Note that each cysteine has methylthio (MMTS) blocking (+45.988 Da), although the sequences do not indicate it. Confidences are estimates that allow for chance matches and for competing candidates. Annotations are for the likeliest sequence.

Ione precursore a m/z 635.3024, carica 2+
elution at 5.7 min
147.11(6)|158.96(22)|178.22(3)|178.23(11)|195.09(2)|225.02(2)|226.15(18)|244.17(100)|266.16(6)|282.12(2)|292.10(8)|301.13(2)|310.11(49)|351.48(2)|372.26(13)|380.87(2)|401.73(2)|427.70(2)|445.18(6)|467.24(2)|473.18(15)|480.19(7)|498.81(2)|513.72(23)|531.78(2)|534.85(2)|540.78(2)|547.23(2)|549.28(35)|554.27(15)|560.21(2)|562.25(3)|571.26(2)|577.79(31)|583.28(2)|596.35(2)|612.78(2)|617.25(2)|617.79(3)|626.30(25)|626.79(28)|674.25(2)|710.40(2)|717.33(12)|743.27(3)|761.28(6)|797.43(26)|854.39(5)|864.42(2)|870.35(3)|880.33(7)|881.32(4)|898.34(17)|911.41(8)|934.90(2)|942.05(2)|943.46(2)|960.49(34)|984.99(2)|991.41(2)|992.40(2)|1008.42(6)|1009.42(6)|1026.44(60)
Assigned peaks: y1 +K (147.11), y2 +P (244.17), y3 +K (372.26), y5 +SH (596.35), y6 +N (710.40), y7 +S (797.43), y8 +Y (960.49), y9^2 +H (549.28), y10^2 +G (577.79), b3 +DGH (310.11), b4 +Y (473.18), b5 +S (560.21), b6 +N (674.25), b7 +S (761.28), b8 +H (898.34), b9 +K (1026.44), b9^2 (513.72), b10^2 +P (562.25), y2-H2O (226.15), y8-NH3 (943.46), b3-H2O (292.10), b7-H2O (743.27), b8-H2O (880.33), b8-NH3 (881.32), b9-H2O (1008.42), b9-NH3 (1009.42), a3 (282.12), a4 (445.18), a8 (870.35), precursor-H2O^2 (626.30), precursor-NH3^2 (626.79), int(GH) (195.09), int(HK) (266.16), int(HY) (301.13), int(NSHK) (467.24)
Putative peptide: DGHYSNSHKPK - confident, 99%
Modifications: none; Precursor error: +0.4 ppm; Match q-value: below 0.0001; Protein: Peptidyl-prolyl cis-trans isomerase-like 4 (Ppil4, Q9CXG3); Residues: 450-460; Species: Mus musculus; Observed mass: 1268.590 Da; Order not shown by the fragments: none

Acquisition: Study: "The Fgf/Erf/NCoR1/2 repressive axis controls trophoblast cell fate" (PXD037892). The sample derives from Mus musculus. Protease used: trypsin. Peptide fragmentation: HCD.